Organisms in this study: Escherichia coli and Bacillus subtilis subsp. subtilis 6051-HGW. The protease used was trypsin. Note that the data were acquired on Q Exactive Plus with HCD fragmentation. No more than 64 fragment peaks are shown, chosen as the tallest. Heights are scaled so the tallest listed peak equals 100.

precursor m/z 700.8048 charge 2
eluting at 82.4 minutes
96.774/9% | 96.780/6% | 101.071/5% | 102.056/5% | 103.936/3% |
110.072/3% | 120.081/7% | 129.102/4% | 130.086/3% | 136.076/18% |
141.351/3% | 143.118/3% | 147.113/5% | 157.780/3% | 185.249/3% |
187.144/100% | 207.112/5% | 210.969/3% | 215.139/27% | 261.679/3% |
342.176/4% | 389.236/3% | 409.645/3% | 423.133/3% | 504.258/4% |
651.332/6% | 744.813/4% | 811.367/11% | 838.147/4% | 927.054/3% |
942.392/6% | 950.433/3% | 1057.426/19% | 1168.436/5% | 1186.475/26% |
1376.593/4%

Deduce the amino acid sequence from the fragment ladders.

For the precursor at m/z 700.8048 in charge state 2+, the neutral mass is 1399.595 Da.

We read the y series from the C-terminus, starting from water plus a proton (19.018):
y1 147.113: +128.095 = K
y3 389.236: +242.123 = a mass that would fit E + L/I, or K + N
y4 504.258: +115.022 = D
y5 651.332: +147.074 = F
y6 811.367: +160.035 = C(+57.02)
y7 942.392: +131.025 = M
y8 1057.426: +115.034 = D
y9 1186.475: +129.049 = E
Remainder from the last y ion to MH+: 214.13 = a mass that would fit L/I + T

Together the steps give <gap 214.13>EDMC[Carbamidomethyl]FD<gap 242.123>K, with each open stretch written as its mass.

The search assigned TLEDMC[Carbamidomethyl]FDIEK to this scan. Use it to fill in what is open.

214.13 = TL (calculated 214.132)
242.123 = IE (calculated 242.127)
The whole peptide comes to 1399.600 Da, against 1399.595 measured.

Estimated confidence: secure, 99%
Fragment annotation: E immonium (102.056); F immonium (120.081); y1-H2O+ (129.102); y1-NH3+ (130.086); y1+ (147.113); a2+ (187.144); b2+ (215.139); y3+ (389.236); internal-C[Carbamidomethyl]FD (423.133); y4+ (504.258); y5+ (651.332); y6+ (811.367); y7+ (942.392); y8+ (1057.426); y9+ (1186.475)